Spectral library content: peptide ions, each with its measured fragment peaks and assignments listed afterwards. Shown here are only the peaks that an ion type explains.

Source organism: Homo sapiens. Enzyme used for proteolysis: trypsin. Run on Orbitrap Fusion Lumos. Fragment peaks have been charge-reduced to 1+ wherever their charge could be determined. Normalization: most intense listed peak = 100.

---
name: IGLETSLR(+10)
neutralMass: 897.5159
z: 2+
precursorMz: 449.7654
mz_array: [143.118,171.113,185.127,355.707,385.244,486.291,615.334,728.419,767.427,785.441]
intensity_array: [8,8,9,3,7,27,29,24,4,100]
annotation: ["a2","b2","y1","y6-18^2+","y3","y4","y5","y6","y7-18","y7"]
Confidence in the match: secure, 99%

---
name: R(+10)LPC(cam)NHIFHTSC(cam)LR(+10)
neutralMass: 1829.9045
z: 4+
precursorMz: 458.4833
mz_array: [110.071,120.081,185.127,280.201,383.192,545.275,593.303,646.323,651.328,783.377,788.387,901.471,912.439,915.960,1025.526,1048.540,1157.603,1185.597]
intensity_array: [47,15,16,15,12,78,10,62,26,15,49,43,20,100,13,45,47,12]
annotation: ["Imm-H","Imm-F","y1","b2","y6-18^2+","y4","b9^2+","y5","b5","y6","b6","b7","y7-18","precursor^2+","y8-18","b8","a9","b9"]
Confidence in the match: secure, 99%

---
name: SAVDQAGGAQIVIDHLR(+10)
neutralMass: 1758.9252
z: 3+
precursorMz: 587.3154
mz_array: [110.071,131.081,159.076,185.127,244.093,435.271,493.786,550.296,621.351,663.381,685.384,694.387,762.450,801.434,875.531,1003.594,1131.646,1188.671,1259.712,1370.741,1502.794]
intensity_array: [10,20,39,12,13,13,7,20,8,42,17,20,88,15,35,12,12,92,82,27,100]
annotation: ["Imm-H","a2","b2","y1","internal DQ","y3","y8-17^2+","y4","y12-18^2+","y5","y13-18^2+","y13^2+","y6","y15^2+","y7","y8","y10","y11","y12","y13-17","y14"]
Confidence in the match: secure, 99%